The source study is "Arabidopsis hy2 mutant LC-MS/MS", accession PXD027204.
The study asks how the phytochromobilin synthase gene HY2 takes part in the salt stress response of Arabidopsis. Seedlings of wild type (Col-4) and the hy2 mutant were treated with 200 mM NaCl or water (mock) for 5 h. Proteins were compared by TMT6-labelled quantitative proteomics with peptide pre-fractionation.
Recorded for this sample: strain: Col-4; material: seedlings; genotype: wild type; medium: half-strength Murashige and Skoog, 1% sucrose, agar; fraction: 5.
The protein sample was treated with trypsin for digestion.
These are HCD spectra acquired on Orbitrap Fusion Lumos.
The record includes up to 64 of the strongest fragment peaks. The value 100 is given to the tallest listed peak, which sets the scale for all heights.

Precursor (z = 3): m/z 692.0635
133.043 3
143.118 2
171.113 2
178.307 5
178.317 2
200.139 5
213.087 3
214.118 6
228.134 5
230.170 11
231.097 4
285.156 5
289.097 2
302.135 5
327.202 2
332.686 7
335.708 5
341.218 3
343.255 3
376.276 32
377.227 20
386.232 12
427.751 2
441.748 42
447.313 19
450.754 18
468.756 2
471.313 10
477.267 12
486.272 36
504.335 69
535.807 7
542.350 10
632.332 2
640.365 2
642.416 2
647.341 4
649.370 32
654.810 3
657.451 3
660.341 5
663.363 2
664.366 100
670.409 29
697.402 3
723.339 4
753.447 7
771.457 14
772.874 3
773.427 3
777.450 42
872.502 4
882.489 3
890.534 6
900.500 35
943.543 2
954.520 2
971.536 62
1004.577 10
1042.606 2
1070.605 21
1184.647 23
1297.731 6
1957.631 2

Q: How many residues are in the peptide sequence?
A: Length: 15 residues.

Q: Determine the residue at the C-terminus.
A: Lysine, symbol K.

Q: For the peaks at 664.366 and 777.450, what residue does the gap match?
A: The step is 113.084; leucine or isoleucine (L/I) has residue mass 113.084 and matches it.

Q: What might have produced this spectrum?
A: [+229.1629]-LQAQTEAVNLLC[+57.0215]GAK[+229.1629]
Chance of being right: 0.99

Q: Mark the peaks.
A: 133.04 imm. C(cam), 143.12 internal AV-CO, 171.11 internal AV, 200.14 internal NL-CO, 213.09 internal TE-H2O, 214.12 internal VN, 228.13 internal NL, 230.17 whole tag, 231.10 internal TE, 285.16 internal AVN, 289.10 internal C[+57.0215]GA, 302.14 internal TEA, 327.20 internal VNL, 332.69 y4²⁺, 341.22 internal NLL, 343.26 b1, 376.28 y1, 447.31 y2, 471.31 b2, 504.34 y3, 542.35 b3, 642.42 a4, 647.34 y4-NH3, 664.37 y4, 670.41 b4, 753.45 b5-H2O, 771.46 b5, 777.45 y5, 872.50 a6, 882.49 b6-H2O, 890.53 y6, 900.50 b6, 943.54 a7, 971.54 b7, 1004.58 y7, 1042.61 a8, 1070.61 b8, 1184.65 b9, 1297.73 b10

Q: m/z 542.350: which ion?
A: m/z 542.350: b3, the first 3 residues (LQA), charge 1+.

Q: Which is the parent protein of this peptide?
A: 26S proteasome non-ATPase regulatory subunit 4 homolog (RPN10, P55034), residues 26 to 40 (shared; other genes: 1).